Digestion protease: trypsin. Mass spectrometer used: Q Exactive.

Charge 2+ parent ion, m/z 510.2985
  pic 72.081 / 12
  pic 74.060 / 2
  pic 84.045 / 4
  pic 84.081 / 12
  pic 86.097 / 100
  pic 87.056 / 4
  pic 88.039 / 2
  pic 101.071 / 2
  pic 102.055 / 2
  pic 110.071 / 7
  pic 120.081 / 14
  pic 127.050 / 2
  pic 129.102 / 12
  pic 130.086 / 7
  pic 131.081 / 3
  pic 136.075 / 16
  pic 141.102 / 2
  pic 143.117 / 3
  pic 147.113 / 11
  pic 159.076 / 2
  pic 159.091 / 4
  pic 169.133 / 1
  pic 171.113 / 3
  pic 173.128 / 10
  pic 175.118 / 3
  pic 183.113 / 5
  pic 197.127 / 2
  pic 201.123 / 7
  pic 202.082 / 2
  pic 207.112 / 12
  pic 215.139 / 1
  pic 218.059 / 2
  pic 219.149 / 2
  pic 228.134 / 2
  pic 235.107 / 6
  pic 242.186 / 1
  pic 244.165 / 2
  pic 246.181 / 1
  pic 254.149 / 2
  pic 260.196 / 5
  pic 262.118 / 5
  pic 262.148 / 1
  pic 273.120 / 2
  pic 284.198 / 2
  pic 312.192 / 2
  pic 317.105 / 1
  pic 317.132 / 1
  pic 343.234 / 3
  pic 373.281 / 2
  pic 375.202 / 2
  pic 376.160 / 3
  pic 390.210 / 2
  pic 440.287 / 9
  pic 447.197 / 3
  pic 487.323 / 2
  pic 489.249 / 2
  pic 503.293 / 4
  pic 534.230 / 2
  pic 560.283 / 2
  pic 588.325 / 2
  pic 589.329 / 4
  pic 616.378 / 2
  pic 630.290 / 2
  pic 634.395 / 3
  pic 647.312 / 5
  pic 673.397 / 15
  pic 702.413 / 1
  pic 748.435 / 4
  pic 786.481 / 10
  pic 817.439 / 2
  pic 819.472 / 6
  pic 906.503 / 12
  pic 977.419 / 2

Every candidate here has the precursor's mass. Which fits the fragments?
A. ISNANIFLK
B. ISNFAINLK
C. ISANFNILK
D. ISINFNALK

ISANFNILK, option C. Compare the matched b and y ions: 6 for A, 7 for B, 11 for C and 5 for D.

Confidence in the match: secure
Annotated peaks: {"immonium L/I": 86.097, "immonium F": 120.081, "immonium K-NH3": 84.081, "y8": 906.503, "y1-H2O": 129.102, "y1": 147.113, "a2": 173.128, "y1-NH3": 130.086, "b2": 201.123, "y7": 819.472, "int(NF)": 262.118, "b2-H2O": 183.113, "b6": 647.312, "y2": 260.196, "y6": 748.435, "immonium N": 87.056, "y5": 634.395, "int(NFN)": 376.160, "int(ANFN)": 447.197, "int(SA-CO)": 131.081, "y4": 487.323, "int(SA)": 159.076, "y4²⁺": 244.165, "y3": 373.281, "int(NI)": 228.134, "b6-NH3": 630.290, "int(FNI)": 375.202, "b3-H2O": 254.149, "int(SAN)": 273.120, "y2-H2O": 242.186}